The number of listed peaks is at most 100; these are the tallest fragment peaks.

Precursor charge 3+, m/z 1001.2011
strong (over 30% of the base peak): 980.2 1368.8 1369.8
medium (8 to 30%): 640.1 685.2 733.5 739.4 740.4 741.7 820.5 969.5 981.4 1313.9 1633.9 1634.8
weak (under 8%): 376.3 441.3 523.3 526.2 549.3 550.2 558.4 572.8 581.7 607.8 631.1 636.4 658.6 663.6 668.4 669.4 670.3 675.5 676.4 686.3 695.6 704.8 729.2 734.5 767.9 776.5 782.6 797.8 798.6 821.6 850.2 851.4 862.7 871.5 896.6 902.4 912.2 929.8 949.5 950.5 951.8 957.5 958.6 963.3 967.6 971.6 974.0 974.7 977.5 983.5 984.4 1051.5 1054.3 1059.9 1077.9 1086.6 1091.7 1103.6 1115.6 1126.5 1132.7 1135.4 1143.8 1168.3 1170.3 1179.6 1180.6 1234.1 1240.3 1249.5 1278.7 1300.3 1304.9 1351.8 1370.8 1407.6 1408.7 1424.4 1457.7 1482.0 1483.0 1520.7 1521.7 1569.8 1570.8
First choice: (tmt)-M(ox)QYAPNTQVEILPQGHESPIFK(tmt), 99%
Molecular formula: C130[13C]8H215N31[15N]2O39S
Monoisotopic mass: 3000.5785 Da
Precursor mass error: +1.0 ppm
Bonds covered: 14 of 21
Species: Homo sapiens
Peak identities: 376.3 y1, 523.3 y2, 640.1 b9 2+, 668.4 b3, 685.2 y10 2+ or y16 3+, 733.5 y4, 734.5 y4 isotope, 739.4 b4, 740.4 b4 isotope, 741.7 y11 2+, 820.5 y5, 821.6 y5 isotope, 912.2 y14 2+, 949.5 y6, 1051.5 b7, 1086.6 y7, 1091.7 b17 2+, 1179.6 b8, 1180.6 b8 isotope, 1278.7 b9, 1313.9 b21 2+, 1368.8 y10, 1369.8 y10 isotope, 1407.6 b10, 1408.7 b10 isotope, 1482.0 y11, 1520.7 b11, 1521.7 b11 isotope, 1633.9 b12, 1634.8 b12 isotope

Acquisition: Species: Homo sapiens. Experimental condition: run type: fraction series; strain: Jurkat; material: cells; health: T-cell acute lymphoblastic leukemia cell line; time: 4 hours; tmt channels: vehicle (DMSO) x3, ALV1 1 µM, ALV2 1 µM; fraction: 8. Protease: trypsin. Data were collected with CID fragmentation on Orbitrap Fusion Lumos. Low-resolution MS/MS; allow 0.5 m/z on fragment masses.